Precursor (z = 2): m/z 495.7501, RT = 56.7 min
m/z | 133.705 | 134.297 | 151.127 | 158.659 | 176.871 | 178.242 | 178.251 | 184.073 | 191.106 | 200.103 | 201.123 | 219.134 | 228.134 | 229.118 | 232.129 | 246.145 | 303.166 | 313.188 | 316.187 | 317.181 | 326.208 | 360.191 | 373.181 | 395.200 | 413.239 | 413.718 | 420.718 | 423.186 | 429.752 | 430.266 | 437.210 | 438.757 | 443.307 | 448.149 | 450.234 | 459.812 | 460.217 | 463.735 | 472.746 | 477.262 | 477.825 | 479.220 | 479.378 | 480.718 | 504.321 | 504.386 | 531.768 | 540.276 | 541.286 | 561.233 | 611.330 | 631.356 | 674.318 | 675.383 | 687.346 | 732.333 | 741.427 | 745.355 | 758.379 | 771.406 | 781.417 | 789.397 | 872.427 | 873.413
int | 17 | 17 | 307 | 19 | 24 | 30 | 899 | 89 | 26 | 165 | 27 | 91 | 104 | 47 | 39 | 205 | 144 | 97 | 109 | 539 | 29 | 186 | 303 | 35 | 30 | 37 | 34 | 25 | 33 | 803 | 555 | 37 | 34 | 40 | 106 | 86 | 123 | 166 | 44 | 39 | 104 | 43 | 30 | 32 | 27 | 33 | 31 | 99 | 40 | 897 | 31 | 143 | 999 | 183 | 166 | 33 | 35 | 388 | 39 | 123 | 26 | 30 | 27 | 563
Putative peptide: AM[+15.9949]NDILAQV
How sure: very strong
Modifications: oxidation on M2
Calculated mass: 989.4852 Da
Precursor mass error: +0.5 ppm
Intensity explained: 49%
From protein: AP-1 complex subunit gamma-1 (AP1G1, O43747)
Position in protein: 266-274
Species: Homo sapiens
Order not shown by the fragments: A1-D4
Annotation: 200.103 = AQ internal, 228.134 = y2-H2O+, 229.118 = y2-NH3+, 246.145 = y2+, 313.188 = LAQ internal, 317.181 = y3+, 413.239 = y4-NH3+, 430.266 = y4+, 448.149 = b4+, 561.233 = b5+, 674.318 = b6+, 745.355 = b7+, 873.413 = b8+

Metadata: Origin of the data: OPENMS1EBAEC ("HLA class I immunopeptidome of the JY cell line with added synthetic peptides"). The analysed material came from Homo sapiens. Experimental condition: strain: JY cell line. The spectra come from peptides that were not subjected to protease digestion. Precursor fragmentation: CID.